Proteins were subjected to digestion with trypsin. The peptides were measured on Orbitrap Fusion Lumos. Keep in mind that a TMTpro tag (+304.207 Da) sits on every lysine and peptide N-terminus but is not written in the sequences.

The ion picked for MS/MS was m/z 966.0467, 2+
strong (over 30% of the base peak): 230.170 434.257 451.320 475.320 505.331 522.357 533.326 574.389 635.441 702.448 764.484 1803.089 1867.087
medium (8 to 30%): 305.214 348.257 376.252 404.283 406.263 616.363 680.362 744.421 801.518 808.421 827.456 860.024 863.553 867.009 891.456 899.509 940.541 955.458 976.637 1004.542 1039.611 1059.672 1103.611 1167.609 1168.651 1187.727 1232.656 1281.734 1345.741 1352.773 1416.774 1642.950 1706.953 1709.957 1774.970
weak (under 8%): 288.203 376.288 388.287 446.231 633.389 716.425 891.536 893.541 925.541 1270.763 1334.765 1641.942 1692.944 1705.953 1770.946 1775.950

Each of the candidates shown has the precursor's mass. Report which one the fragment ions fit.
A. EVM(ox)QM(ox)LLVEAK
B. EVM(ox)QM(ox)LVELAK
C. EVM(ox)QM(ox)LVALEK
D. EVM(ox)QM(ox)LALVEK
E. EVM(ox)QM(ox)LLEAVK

Option B: EVM(ox)QM(ox)LVELAK.

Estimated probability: 0.99
Peak labels:
434.257 b1
451.320 y1
522.357 y2
764.484 y4
635.441 y3
505.331 a2
533.326 b2
1232.656 b8-CH4SO
863.553 y5
1004.542 b6-CH4SO
616.363 b3-CH4SO
744.421 b4-CH4SO
1103.611 b7-CH4SO
305.214 tag ion
976.637 y6
680.362 b3
406.263 a1
1345.741 b9-CH4SO
1187.727 y8-CH4SO
891.456 b5-CH4SO
1167.609 b7
808.421 b4
955.458 b5
1416.774 b10-CH4SO
1059.672 y7-CH4SO
1334.765 y9-CH4SO